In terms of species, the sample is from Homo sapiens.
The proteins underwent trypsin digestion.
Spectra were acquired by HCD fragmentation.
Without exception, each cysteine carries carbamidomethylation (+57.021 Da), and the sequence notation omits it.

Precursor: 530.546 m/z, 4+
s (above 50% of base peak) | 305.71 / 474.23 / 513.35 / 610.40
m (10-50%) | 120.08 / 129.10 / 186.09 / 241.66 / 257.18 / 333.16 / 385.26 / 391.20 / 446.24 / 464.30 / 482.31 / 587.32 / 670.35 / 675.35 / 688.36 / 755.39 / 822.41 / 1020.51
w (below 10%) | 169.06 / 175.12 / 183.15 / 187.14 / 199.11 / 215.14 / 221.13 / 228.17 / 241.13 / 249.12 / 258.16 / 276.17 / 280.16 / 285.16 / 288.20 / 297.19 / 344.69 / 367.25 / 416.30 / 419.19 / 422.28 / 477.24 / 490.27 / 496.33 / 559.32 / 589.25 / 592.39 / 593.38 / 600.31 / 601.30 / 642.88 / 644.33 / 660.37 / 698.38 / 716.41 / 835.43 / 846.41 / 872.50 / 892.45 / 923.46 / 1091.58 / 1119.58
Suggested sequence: TRSEITFGQVKFDPPLRK
Match confidence: almost certain
Calculated mass: 2118.1586 Da
Bonds covered: 12 of 17
Source protein: Mitogen-activated protein kinase kinase kinase kinase 3 (MAP4K3, Q8IVH8)
Neutral mass: 2118.155 Da
Annotated peaks:
mz,ion
416.30,y3
513.35,y4
257.18,y4^2+
610.40,y5
305.71,y5^2+
872.50,y7
642.88,y11^2+
716.41,y12^2+
258.16,b2
474.23,b4
587.32,b5
688.36,b6
344.69,b6^2+
835.43,b7
892.45,b8
1020.51,b9
1119.58,b10
755.39,b13^2+
129.10,y1-H2O
496.33,y4-NH3
593.38,y5-NH3
297.19,y5-NH3^2+
241.13,b2-NH3
285.16,b5-H2O^2+
670.35,b6-H2O
446.24,a4
559.32,a5
660.37,a6
1091.58,a10
186.09,int(GQ)
187.14,int(IT-CO)
215.14,int(IT)
221.13,int(TF-CO)
228.17,int(VK)
249.12,int(TF)
333.16,int(FGQ)
367.25,int(PLR)
391.20,int(KFD)
464.30,int(PPLR)
490.27,int(VKFD)
120.08,F immonium